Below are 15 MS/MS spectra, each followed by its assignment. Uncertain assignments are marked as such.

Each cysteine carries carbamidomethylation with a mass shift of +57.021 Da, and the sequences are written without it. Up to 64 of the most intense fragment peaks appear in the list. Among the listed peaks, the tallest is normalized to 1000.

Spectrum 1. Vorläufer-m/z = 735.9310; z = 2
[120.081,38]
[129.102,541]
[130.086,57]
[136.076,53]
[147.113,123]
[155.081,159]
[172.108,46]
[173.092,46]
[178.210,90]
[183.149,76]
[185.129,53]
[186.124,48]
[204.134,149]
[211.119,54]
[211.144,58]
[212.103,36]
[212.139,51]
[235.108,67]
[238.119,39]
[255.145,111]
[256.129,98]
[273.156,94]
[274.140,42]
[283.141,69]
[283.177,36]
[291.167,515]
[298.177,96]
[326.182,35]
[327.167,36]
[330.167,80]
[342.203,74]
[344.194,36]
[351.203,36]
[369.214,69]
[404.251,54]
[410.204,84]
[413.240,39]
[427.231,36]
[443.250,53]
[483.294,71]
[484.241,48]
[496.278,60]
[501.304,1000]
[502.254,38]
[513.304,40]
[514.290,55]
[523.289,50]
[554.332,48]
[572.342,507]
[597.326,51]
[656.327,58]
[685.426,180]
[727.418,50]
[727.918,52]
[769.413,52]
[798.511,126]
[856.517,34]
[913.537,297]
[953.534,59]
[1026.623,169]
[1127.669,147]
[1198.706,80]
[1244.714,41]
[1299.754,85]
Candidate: no peptide assigned

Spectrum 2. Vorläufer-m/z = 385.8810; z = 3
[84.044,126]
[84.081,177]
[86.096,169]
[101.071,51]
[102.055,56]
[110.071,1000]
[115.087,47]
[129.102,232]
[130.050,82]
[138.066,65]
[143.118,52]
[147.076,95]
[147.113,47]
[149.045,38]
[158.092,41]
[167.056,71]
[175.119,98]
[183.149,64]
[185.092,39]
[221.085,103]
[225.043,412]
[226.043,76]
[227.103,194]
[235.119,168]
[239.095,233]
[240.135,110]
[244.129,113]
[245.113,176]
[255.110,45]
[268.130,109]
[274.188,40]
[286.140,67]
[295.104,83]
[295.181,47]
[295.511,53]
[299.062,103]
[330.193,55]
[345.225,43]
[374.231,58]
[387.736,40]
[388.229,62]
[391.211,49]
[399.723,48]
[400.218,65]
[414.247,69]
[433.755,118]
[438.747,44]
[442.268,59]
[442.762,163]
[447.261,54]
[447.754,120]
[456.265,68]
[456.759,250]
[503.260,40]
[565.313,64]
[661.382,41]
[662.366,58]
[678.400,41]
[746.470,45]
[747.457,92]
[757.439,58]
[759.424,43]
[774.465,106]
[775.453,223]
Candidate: no confident match

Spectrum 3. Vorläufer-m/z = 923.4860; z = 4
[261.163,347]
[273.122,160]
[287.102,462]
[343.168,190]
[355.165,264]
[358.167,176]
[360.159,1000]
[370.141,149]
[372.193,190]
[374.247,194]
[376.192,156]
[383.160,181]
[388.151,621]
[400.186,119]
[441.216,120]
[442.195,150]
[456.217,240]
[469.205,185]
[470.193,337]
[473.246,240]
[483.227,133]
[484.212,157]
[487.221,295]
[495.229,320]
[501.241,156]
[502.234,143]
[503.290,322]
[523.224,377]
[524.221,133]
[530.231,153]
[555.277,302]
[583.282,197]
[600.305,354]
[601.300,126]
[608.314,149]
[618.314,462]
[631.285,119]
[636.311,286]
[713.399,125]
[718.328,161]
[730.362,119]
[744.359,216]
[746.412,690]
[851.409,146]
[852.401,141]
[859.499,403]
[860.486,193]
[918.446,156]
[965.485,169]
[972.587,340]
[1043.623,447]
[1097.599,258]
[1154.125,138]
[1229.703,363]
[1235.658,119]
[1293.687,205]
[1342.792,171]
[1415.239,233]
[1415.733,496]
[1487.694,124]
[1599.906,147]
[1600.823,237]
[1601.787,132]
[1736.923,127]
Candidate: none found

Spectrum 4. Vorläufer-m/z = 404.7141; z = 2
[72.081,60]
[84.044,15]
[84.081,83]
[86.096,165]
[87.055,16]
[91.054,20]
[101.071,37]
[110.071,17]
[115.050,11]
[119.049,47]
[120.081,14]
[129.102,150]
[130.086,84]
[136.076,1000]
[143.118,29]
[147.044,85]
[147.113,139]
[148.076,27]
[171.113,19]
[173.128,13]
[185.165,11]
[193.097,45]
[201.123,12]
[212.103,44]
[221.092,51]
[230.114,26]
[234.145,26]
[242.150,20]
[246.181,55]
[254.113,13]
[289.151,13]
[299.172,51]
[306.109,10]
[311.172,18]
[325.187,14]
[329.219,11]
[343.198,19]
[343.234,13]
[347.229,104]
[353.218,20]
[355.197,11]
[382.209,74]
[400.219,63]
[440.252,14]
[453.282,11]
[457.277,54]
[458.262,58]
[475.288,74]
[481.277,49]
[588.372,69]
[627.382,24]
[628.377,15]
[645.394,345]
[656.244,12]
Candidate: FN[Deamidated]AQISK
Match probability: 99%
Peak identities: imm. Q-NH3 (84.044); imm. K-NH3 (84.081); imm. L/I (86.096); imm. Q (101.071); imm. F (120.081); y1-H2O (129.102); y1-NH3 (130.086); y1 (147.113); y2 (234.145); y3-H2O (329.219); y3 (347.229); int. AQIS (400.219); y4-H2O (457.277); y4-NH3 (458.262); y4 (475.288)

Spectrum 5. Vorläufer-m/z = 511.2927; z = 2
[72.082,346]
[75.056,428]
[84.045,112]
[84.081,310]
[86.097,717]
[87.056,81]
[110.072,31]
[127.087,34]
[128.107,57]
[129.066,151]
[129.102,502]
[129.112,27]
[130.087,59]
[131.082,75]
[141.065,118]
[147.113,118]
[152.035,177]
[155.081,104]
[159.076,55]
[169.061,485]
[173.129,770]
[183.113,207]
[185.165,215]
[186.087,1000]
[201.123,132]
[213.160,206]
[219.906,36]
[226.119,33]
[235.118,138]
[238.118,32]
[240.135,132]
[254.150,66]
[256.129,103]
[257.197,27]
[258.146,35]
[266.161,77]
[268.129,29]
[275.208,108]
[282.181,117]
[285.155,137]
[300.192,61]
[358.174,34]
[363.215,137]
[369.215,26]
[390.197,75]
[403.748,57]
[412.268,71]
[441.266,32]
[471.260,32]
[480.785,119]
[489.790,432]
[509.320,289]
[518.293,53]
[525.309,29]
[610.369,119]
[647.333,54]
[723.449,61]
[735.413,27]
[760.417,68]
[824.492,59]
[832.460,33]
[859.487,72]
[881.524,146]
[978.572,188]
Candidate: [Acetyl]-PGTITPHKK isolated at M+1
Match probability: 90%
Peak identities: imm. K-NH3 (84.081); imm. L/I (86.097); imm. H (110.072); y1-H2O (129.102); y1-NH3 (130.087); y1 (147.113); y2-H2O (257.197); y2 (275.208); y7-H2O++ (403.748); y3 (412.268); y8++ (441.266); y4 (509.320); y5 (610.369); y6 (723.449); y7 (824.492); y8 (881.524)

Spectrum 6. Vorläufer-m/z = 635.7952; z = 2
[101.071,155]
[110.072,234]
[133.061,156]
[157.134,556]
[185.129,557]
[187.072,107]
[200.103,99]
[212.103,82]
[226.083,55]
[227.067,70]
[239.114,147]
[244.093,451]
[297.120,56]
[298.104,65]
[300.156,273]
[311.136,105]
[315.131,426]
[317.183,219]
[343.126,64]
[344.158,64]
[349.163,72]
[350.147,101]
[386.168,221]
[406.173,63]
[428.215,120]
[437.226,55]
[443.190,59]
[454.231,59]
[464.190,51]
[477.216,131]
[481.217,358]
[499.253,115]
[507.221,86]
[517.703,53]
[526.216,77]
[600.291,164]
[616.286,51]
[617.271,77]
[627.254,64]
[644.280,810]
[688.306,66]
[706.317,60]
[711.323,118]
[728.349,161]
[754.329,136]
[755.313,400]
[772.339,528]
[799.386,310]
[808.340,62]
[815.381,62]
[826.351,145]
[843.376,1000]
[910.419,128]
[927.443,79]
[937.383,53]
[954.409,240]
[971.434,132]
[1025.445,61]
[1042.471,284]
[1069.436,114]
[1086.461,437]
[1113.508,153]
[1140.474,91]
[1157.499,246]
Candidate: no peptide assigned

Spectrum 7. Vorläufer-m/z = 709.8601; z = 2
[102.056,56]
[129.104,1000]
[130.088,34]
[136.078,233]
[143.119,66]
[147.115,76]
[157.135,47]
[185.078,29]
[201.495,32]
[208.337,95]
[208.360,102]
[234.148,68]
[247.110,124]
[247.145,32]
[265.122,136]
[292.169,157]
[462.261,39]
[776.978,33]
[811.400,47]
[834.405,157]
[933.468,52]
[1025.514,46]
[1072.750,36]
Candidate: no reliable match

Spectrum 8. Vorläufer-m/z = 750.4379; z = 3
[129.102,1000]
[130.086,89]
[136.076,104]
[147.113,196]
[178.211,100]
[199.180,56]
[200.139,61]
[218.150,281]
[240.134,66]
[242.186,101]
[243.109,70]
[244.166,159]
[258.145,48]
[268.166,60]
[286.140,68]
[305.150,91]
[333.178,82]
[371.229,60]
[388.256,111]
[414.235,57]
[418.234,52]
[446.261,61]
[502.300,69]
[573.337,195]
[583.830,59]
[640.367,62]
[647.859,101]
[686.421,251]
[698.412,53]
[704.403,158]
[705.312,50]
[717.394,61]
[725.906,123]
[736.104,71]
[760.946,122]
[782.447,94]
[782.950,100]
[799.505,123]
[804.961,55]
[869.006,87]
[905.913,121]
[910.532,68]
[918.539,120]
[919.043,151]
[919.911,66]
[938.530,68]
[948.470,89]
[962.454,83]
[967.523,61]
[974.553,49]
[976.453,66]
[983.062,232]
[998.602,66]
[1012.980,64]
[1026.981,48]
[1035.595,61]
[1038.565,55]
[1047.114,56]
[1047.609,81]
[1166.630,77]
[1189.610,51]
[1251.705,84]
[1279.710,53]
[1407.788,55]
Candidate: [Acetyl]-IKEVKRPELDAQIIANGIAK isolated at M+1
Match probability: 99%
Peak identities: y1-H2O (129.102); y1-NH3 (130.086); y1 (147.113); y2-H2O (200.139); y2 (218.150); int. ANG (243.109); y4-NH3 (371.229); y4 (388.256); y5 (502.300); y6 (573.337); y7 (686.421); y19+++ (698.412); y8 (799.505); y15++ (804.961); y16++ (869.006); y9-NH3 (910.532); y17++ (918.539); y17++ iso1 (919.043); y18-NH3++ (974.553); y18++ (983.062); y10 (998.602); y19++ (1047.114); y19++ iso1 (1047.609)

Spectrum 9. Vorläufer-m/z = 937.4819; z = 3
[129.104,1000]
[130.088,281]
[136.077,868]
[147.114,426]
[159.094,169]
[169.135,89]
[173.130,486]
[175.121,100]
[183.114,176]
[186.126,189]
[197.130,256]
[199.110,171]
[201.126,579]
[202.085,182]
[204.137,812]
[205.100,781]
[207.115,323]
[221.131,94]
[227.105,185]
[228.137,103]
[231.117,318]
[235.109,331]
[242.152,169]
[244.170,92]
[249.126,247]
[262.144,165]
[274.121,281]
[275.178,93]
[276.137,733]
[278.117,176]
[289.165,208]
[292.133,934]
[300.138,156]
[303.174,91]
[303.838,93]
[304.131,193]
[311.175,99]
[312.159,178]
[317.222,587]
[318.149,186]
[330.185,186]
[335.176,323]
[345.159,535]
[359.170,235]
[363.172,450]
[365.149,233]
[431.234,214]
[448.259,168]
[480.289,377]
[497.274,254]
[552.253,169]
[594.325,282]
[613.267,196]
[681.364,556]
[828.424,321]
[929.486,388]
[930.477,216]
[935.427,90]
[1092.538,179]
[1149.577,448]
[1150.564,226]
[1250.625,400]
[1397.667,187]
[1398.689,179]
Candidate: AM[Oxidation]NYSLLKLSFGAFTGYTFSNYLGK isolated at M+1
Match probability: 90%
Other candidates: AM[Oxidation]N[Deamidated]YSLLKLSFGAFTGYTFSNYLGK (10%)
A deamidated peptide is hard to tell from a heavier isotope of the unmodified one.
Peak identities (best match): y1-H2O (129.104); y1-NH3 (130.088); imm. Y (136.077); y1 (147.114); y2-H2O (186.126); y2 (204.137); int. SFG-H2O (274.121); int. FGA (276.137); y5-NH3++ (289.165); int. SFG (292.133); y3 (317.222); int. SFGA (363.172); int. NYS (365.149); y4 (480.289); y5 (594.325); y6 (681.364); y7 (828.424); y8 (929.486); y8 iso1 (930.477); y9 (1092.538); y10 (1149.577); y10 iso1 (1150.564); y11 (1250.625); y12 (1397.667); y12 iso1 (1398.689)

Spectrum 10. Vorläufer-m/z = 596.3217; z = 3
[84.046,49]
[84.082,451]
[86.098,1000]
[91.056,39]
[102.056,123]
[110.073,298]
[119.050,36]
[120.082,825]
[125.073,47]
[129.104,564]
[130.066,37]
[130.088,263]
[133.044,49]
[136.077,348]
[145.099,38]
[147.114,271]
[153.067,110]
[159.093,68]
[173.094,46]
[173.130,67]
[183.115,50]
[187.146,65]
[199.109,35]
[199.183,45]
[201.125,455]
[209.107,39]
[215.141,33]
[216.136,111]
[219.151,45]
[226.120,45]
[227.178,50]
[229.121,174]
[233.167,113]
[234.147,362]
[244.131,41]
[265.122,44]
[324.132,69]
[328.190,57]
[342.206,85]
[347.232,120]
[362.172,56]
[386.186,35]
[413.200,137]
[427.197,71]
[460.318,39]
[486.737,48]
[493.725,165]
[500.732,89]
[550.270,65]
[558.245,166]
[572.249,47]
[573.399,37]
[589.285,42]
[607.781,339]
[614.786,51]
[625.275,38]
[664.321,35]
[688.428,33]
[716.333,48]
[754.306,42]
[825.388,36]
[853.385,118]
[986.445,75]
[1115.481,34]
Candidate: unidentified

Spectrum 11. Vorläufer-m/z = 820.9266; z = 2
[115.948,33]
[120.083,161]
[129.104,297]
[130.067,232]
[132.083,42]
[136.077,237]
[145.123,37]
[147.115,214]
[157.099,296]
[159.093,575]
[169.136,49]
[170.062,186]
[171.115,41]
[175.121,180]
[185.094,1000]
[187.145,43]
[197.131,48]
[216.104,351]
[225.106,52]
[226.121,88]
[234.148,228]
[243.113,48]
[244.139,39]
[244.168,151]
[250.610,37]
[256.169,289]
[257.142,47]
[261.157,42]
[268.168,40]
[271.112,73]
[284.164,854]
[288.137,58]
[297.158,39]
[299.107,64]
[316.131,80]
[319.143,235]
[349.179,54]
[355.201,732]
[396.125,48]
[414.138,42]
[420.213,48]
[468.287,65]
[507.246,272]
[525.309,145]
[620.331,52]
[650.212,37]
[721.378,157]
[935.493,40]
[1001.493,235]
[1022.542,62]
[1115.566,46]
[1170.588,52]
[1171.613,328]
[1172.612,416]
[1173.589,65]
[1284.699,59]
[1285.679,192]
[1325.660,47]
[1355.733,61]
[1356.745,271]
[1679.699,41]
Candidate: no reliable match

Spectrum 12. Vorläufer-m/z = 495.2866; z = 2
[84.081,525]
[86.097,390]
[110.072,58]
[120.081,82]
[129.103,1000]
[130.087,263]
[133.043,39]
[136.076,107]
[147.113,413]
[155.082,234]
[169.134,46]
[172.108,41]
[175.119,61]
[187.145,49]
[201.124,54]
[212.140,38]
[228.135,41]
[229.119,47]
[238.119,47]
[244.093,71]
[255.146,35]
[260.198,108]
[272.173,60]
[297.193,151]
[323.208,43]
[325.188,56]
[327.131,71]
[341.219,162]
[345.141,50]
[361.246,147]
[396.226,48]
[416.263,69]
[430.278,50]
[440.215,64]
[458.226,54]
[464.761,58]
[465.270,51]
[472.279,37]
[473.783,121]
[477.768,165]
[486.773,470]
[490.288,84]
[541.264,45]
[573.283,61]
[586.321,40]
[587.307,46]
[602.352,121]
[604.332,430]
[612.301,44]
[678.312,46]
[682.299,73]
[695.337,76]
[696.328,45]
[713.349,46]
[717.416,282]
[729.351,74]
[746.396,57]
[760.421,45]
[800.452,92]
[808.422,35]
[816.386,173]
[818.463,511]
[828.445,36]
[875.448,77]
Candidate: unidentified

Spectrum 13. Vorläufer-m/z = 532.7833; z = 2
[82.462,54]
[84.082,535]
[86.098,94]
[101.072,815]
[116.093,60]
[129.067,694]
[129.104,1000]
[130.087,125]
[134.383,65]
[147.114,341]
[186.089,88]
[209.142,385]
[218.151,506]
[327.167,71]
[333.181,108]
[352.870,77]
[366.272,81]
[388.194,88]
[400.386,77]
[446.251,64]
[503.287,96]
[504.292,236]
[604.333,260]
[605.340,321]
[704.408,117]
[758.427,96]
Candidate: KDIFN[Deamidated]LDAK
Match probability: 80%
Other candidates: KDIFNLDAK isolated at M+1 (20%)
A deamidated peptide is hard to tell from a heavier isotope of the unmodified one.
Peak identities (best match): imm. K-NH3 (84.082); imm. L/I (86.098); y1-H2O (129.104); y1-NH3 (130.087); y1 (147.114); y2 (218.151); y3 (333.181); b4 (504.292)

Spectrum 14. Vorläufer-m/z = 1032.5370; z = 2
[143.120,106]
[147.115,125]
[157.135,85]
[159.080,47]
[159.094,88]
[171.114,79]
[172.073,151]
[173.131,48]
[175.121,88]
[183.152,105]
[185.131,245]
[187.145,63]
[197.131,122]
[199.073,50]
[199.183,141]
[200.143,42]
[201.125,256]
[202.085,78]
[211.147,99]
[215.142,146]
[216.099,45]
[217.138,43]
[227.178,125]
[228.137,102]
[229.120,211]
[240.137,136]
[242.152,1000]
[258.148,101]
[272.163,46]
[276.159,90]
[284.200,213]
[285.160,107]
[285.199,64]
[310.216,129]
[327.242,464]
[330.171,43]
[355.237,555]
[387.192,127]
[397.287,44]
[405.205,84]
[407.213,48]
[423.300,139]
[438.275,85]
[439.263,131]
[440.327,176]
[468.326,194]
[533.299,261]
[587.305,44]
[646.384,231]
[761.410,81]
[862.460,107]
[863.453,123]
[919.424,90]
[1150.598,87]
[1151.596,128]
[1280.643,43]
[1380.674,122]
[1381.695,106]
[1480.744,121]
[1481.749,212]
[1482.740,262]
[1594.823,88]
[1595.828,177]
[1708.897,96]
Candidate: no confident match

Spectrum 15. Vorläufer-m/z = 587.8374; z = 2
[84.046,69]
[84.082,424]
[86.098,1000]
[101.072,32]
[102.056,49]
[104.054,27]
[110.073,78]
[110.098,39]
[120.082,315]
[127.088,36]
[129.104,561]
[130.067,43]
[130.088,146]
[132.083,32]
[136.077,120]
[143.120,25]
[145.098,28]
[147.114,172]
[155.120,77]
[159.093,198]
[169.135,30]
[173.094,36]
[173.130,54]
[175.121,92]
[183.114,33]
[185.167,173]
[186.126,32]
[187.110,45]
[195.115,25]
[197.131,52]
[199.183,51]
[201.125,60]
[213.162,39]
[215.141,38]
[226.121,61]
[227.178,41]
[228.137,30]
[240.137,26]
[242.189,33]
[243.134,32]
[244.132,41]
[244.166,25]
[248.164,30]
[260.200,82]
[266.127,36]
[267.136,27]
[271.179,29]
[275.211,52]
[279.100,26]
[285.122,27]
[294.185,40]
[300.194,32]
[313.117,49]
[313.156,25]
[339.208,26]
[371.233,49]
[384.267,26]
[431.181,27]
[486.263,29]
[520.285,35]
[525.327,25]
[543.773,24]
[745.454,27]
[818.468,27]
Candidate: not identified

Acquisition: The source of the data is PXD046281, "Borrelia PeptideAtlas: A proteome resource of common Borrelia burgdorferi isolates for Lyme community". The specimen is from Borreliella burgdorferi. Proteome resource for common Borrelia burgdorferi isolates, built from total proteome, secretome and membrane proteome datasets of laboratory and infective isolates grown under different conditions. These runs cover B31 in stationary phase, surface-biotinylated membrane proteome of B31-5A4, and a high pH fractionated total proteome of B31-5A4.